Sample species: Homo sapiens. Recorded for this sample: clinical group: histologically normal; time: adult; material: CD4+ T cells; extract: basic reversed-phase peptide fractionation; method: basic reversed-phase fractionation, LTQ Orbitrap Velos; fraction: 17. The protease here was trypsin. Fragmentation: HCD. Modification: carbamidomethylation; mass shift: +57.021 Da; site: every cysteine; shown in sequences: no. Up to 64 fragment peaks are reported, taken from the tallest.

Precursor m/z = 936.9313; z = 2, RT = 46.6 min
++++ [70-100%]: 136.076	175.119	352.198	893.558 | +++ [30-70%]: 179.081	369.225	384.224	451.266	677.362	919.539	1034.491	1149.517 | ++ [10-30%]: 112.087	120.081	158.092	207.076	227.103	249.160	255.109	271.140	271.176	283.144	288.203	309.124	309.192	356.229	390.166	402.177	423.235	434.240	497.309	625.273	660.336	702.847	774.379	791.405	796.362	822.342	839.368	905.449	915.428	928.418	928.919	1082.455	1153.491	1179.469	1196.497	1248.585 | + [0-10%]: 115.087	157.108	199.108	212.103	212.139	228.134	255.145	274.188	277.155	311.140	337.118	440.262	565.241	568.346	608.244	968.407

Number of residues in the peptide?
A total of 14 residues.

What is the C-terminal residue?
It is arginine (R).

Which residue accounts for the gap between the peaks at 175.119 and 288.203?
A gap of 113.084 fits leucine or isoleucine (L/I), residue mass 113.084.

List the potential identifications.
(+43.01)-YFDRVDENNPEYLR, 99%

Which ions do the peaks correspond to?
y1+ (175.119) | y2+ (288.203) | y3+ (451.266) | y5+ (677.362) | y6+ (791.405) | y7+ (905.449) | y8+ (1034.491) | y9+ (1149.517) | y10+ (1248.585) | y11++ (702.847) | b1+ (207.076) | b4+ (625.273) | b6+ (839.368) | b7+ (968.407) | b8+ (1082.455) | b9+ (1196.497) | y1-H2O+ (157.108) | y1-NH3+ (158.092) | y2-NH3+ (271.176) | y3-NH3+ (434.240) | y5-NH3+ (660.336) | y6-NH3+ (774.379) | b4-NH3+ (608.244) | b6-NH3+ (822.342) | b9-NH3+ (1179.469) | a1+ (179.081) | prec-NH3++ (928.418) | int PE-CO (199.108) | int NP (212.103) | int PE (227.103) | int YL-CO (249.160) | int YL (277.155) | int PEY (390.166) | imm(R-NH3) (112.087) | imm(F) (120.081) | imm(Y) (136.076) | prec-NH3++ 13C (928.919)

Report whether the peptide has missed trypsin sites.
Missed sites: 1, after R4.

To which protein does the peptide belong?
Alpha-adducin (ADD1, P35611), residues 24 to 37.

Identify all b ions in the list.
b1, b4, b6, b7, b8 and b9.

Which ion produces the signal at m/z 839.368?
That peak, m/z 839.368, is b6+: the first 6 residues (YFDRVD), charge 1+.